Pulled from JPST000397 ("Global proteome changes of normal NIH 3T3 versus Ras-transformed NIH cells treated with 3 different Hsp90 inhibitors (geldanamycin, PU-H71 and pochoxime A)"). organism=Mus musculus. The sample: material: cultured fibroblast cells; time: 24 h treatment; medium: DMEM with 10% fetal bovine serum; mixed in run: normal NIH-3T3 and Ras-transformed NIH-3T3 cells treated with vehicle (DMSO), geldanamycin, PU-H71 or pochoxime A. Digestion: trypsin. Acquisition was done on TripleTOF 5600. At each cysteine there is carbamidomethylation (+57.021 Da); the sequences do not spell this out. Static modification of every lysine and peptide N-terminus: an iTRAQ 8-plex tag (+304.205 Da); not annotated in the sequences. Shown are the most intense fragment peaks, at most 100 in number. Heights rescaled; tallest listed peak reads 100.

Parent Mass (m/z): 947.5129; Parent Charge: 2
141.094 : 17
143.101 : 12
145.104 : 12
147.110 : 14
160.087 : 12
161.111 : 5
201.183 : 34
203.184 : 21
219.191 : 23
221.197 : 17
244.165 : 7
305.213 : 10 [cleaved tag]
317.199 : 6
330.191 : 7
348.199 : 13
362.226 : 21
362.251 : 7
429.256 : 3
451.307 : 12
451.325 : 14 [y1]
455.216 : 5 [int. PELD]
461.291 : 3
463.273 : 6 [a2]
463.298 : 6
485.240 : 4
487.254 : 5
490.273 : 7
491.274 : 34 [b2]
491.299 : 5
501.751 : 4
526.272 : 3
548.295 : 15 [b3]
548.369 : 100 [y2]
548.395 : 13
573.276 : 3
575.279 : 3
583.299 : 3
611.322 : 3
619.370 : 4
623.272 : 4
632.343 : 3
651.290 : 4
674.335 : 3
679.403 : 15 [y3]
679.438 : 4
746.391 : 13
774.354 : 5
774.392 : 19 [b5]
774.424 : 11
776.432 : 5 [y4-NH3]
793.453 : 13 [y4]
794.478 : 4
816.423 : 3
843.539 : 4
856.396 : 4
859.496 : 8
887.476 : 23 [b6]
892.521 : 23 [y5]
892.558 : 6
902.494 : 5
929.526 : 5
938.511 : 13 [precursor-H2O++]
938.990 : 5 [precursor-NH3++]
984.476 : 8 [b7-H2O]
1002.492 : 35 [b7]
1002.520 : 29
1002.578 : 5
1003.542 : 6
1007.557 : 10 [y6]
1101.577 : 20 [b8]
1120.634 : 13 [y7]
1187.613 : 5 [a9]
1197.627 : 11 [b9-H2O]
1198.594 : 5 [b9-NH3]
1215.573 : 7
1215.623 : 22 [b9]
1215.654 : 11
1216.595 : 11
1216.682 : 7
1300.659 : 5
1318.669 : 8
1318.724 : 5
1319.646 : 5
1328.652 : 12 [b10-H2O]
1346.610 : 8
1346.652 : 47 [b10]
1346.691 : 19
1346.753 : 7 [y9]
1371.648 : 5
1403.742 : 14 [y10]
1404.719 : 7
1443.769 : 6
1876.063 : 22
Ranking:
- GEGPELDVNMPK (99%)
Mods: only the fixed ones
Elemental formula: C68[13C]14H136N20[15N]2O26S
Calculated mass: 1893.0127 Da
Precursor error: -0.8 ppm
Explained intensity: 47%
Cleavages seen: 9 of 11
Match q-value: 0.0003
Protein: AHNAK nucleoprotein (Ahnak, E9Q616)
Location: 1012-1023
Species: Mus musculus